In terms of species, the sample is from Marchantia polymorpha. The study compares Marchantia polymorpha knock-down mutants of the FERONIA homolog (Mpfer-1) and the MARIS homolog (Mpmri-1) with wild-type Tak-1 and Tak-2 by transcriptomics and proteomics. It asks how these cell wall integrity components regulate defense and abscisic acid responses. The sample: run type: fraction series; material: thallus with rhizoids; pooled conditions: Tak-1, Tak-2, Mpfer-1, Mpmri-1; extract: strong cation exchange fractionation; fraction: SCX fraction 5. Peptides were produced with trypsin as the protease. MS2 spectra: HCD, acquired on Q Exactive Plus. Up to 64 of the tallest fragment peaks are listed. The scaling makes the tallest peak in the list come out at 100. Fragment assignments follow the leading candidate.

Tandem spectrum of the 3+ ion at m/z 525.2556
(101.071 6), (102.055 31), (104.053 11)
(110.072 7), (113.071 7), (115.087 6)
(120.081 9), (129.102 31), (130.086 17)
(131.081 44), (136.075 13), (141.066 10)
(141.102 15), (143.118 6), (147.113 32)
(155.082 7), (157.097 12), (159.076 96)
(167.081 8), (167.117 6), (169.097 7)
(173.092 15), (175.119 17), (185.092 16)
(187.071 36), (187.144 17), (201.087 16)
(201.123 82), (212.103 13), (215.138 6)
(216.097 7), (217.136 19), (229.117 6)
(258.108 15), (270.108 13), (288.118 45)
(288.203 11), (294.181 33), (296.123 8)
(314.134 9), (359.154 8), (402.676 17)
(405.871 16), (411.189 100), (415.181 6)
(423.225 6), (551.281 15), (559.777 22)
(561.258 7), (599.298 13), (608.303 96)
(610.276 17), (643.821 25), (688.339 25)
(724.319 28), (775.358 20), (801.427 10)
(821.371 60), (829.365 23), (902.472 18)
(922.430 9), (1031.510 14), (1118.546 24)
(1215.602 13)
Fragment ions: y1 +K = 147.113 | y2 +F = 294.181 | y3 +E = 423.225 | y4 +Q = 551.281 | y5 +H = 688.339 | y6 +L = 801.427 | y7 +T = 902.472 | y8 +E = 1031.510 | y9 +S = 1118.546 | y9(2+) = 559.777 | y10 +P = 1215.602 | y10(2+) = 608.303 | y11(2+) +A = 643.821 | b2 +TG = 159.076 | b3 +E = 288.118 | b4 +A = 359.154 | y1-H2O = 129.102 | y1-NH3 = 130.086 | y10-H2O(2+) = 599.298 | b2-H2O = 141.066 | b3-H2O = 270.108 | a2 = 131.081 | int(AP-CO) = 141.102 | int(PS-CO) = 157.097 | int(PS-H2O) = 167.081 | int(AP) = 169.097 | int(EA-CO) = 173.092 | int(PS) = 185.092 | int(GE) = 187.071 | int(TL-CO) = 187.144 | int(EA) = 201.087 | int(TL) = 215.138 | int(QE) = 258.108 | int(PSE-H2O) = 296.123 | int(PSE) = 314.134 | int(PSET) = 415.181 | immonium Q = 101.071 | immonium E = 102.055 | immonium H = 110.072 | immonium F = 120.081
Ranked matches: {"TGEAPSETLHQEFK": 0.99}
Elemental formula: C68H104N18O25
Calculated mass: 1572.7420 Da
Precursor mass error: +1.9 ppm
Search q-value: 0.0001
Observed mass: 1572.745 Da